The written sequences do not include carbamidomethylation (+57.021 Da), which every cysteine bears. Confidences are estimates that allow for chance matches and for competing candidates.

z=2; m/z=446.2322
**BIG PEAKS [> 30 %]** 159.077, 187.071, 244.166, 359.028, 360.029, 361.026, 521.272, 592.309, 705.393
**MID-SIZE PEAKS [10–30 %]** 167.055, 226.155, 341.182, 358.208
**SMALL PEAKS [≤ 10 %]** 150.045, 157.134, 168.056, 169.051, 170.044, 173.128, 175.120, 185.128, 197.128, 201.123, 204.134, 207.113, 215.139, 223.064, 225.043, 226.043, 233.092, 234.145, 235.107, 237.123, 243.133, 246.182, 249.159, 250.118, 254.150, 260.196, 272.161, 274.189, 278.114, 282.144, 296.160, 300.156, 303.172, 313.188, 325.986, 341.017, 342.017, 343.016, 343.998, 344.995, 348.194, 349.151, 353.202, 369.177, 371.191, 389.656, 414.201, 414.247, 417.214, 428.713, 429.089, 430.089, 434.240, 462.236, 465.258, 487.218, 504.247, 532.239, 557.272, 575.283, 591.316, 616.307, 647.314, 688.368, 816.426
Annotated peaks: 244.166: y2+ +PK; 358.208: y3+ +N; 521.272: y4+ +Y; 592.309: y5+ +A; 705.393: y6+ +I; 353.202: y6++; 187.071: b2+ +GE; 300.156: b3+ +I; 371.191: b4+ +A; 226.155: y2-H2O+; 341.182: y3-NH3+; 504.247: y4-NH3+; 575.283: y5-NH3+; 688.368: y6-NH3+; 816.426: y7-H2O+; 282.144: b3-H2O+; 159.077: a2+; 272.161: a3+; 157.134: int IA-CO; 185.128: int IA; 207.113: int AY-CO; 215.139: int EI-CO; 235.107: int AY; 243.133: int EI; 250.118: int YN-CO; 278.114: int YN; 348.194: int IAY; 349.151: int AYN; 462.236: int IAYN
Assignment: GEIAYNPK - secure, 99%
Monoisotopic mass: 890.4498 Da
Matched intensity: 61%
Protein: Uncharacterized protein aq_1791 (aq_1791, O67660)
Organism: Aquifex aeolicus

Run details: The sample was taken from Aquifex aeolicus. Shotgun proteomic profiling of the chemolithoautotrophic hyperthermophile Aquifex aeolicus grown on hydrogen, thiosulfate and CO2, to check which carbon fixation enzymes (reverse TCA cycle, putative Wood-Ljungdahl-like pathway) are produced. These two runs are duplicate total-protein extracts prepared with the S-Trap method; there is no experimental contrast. Experimental condition: strain: VF5; material: cells; medium: SME mineral medium with thiosulfate under H2/CO2; time: late exponential phase; extract: total protein extract (5% SDS), S-Trap digestion. enzyme=trypsin. Acquired on Q Exactive with HCD.